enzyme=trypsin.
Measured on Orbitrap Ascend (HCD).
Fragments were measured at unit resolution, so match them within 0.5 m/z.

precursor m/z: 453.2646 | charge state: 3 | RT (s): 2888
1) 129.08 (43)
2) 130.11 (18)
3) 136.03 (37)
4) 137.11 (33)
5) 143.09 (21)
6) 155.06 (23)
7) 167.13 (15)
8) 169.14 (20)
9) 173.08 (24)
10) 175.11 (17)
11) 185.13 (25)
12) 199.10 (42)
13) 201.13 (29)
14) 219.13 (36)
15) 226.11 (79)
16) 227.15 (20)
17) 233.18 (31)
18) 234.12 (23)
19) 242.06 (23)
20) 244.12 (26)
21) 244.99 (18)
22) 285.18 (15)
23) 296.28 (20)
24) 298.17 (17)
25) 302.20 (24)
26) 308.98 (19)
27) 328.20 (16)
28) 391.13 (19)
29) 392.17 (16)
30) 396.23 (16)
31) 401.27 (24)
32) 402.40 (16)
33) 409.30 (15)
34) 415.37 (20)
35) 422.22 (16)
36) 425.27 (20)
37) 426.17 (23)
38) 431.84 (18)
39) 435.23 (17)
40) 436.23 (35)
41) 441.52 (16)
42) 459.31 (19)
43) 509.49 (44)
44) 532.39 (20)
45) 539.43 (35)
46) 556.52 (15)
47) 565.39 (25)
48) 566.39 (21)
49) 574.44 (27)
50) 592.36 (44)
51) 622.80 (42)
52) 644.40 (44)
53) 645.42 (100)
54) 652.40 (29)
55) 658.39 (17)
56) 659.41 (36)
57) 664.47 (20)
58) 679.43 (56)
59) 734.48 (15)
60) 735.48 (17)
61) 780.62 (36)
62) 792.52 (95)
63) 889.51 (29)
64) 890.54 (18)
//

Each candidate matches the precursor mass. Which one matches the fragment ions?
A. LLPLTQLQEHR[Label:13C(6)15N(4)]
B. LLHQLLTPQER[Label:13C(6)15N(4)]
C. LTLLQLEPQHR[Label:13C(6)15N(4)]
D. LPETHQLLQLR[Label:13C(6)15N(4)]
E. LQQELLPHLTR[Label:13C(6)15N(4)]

D, peptide LPETHQLLQLR[Label:13C(6)15N(4)].

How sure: 0.99
What each peak is: y1-H2O 167.13, y1 185.13, y2 298.17, y6++ 391.13, y3-NH3 409.30, y3 426.17, y7++ 459.31, y4 539.43, y9++ 574.44, y10++ 622.80, y5 652.40, y6 780.62